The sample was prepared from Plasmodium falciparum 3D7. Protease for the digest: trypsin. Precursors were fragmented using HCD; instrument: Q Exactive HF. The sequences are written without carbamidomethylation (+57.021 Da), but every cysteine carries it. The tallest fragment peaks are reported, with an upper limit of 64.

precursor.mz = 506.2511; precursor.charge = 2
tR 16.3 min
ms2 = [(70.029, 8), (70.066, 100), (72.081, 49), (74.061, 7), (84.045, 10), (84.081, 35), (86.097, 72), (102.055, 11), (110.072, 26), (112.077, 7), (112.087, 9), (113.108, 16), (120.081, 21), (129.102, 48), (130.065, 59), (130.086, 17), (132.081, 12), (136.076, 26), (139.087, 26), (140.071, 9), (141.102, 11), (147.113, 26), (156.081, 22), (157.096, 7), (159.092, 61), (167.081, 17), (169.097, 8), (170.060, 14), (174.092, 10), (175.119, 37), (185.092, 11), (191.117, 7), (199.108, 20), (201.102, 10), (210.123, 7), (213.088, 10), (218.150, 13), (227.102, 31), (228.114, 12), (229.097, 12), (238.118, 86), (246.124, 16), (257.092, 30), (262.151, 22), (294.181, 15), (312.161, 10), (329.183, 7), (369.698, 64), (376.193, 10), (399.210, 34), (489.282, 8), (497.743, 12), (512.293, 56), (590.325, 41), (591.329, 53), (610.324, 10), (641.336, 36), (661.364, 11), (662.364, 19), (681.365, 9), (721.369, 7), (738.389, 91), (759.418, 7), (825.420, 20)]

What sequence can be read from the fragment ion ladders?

Converting the precursor at m/z 506.2511 (2+) to neutral mass gives 1010.488 Da.

y series, reading in from the C-terminus, initial value water plus a proton (19.018):
y1 175.119: +156.101 = R
y2 262.151: +87.032 = S
y3 399.210: +137.059 = H
y4 512.293: +113.083 = L/I
y5 641.336: +129.043 = E
y6 738.389: +97.053 = P
y7 825.420: +87.031 = S
Going from the last y ion to the whole peptide (MH+): 186.07 = W

The match is the peptide WSPELHSR. Its calculated mass is 1010.493 Da. These steps cannot tell L from I.

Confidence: fairly confident
Interpreted peaks: 175.119 is y1; 262.151 is y2; 399.210 is y3; 512.293 is y4; 641.336 is y5; 738.389 is y6; 369.698 is y6²⁺; 825.420 is y7; 721.369 is y6-NH3; 246.124 is a2; 497.743 is p-NH3²⁺; 157.096 is internal-SP-CO; 167.081 is internal-SP-H2O; 185.092 is internal-SP; 199.108 is internal-PE-CO; 227.102 is internal-PE; 70.066 is P immonium; 84.045 is E-H2O immonium; 86.097 is L/I immonium; 102.055 is E immonium; 110.072 is H immonium; 112.087 is R-NH3 immonium; 159.092 is W immonium